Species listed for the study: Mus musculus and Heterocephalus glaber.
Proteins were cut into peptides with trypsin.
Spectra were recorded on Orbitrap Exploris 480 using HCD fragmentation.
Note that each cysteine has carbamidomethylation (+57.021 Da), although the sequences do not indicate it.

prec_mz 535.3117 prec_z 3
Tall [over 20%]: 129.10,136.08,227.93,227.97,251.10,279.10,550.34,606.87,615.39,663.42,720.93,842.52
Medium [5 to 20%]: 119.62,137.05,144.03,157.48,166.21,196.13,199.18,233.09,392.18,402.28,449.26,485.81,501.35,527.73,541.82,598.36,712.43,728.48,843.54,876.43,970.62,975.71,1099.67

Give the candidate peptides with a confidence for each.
{"YDLLEKNINVVRK": 0.99}

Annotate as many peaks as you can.
402.28	y3
501.35	y4
615.39	y5
728.48	y6
842.52	y7
970.62	y8
485.81	y8^2
1099.67	y9
550.34	y9^2
606.87	y10^2
663.42	y11^2
720.93	y12^2
279.10	b2
392.18	b3
876.43	b7
129.10	y1-H2O
598.36	y5-NH3
541.82	y9-NH3^2
251.10	a2
136.08	Y immonium

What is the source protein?
Aconitate hydratase, mitochondrial (Aco2, A0A0A7HSG2, Heterocephalus glaber), residues 45 to 57 (other genes whose proteins hold it: 1).

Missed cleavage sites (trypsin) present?
It contains 2, located after K6 and R12.